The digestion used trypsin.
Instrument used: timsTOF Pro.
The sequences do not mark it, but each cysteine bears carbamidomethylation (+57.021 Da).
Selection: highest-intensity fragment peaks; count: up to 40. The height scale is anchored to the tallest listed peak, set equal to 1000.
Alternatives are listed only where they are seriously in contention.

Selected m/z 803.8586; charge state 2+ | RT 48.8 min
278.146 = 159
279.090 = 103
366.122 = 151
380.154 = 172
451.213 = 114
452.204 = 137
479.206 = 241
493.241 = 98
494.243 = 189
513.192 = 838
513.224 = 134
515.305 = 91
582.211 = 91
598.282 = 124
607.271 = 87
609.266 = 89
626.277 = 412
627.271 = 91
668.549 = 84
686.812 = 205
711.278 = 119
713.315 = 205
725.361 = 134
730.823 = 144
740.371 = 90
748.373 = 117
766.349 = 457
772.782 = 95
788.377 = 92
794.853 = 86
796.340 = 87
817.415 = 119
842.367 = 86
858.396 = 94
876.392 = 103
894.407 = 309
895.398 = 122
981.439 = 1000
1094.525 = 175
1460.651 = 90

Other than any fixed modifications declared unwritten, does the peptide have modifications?
No modifications to list.

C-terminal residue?
It is lysine (K).

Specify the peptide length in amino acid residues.
It has 13 residues.

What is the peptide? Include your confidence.
1) FSYDLSQCISQMK, 0.99

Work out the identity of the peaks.
y2 (278.146); y4 (493.241); y6 (766.349); y7 (894.407); y8 (981.439); y9 (1094.525); y11++ (686.812); b4 (513.192); b5 (626.277); b6 (713.315); y7-H2O (876.392); b3-H2O (380.154); a5 (598.282); precursor-H2O++ (794.853); internal SYDL (479.206)